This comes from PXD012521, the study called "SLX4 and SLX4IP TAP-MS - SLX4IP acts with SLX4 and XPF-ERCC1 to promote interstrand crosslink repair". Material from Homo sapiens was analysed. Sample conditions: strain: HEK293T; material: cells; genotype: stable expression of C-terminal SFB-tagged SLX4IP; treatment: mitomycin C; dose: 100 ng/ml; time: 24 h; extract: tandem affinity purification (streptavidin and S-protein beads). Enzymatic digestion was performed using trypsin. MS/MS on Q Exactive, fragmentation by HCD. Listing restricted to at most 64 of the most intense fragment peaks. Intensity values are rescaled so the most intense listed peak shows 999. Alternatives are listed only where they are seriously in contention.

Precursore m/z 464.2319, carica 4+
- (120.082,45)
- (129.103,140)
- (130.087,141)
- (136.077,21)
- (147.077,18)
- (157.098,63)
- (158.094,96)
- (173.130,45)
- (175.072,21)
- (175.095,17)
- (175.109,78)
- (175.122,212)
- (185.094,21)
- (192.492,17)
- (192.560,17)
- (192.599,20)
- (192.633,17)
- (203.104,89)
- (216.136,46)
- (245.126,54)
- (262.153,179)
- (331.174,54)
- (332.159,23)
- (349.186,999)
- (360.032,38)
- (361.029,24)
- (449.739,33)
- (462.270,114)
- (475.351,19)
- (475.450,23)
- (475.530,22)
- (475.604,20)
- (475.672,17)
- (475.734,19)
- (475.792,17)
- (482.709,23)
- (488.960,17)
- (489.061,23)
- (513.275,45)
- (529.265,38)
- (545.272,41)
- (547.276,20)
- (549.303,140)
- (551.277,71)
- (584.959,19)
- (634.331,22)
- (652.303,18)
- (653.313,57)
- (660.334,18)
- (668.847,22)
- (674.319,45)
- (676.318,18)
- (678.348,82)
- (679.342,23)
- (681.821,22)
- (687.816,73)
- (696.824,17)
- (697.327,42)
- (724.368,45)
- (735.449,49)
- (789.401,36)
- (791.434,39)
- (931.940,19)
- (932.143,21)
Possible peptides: none found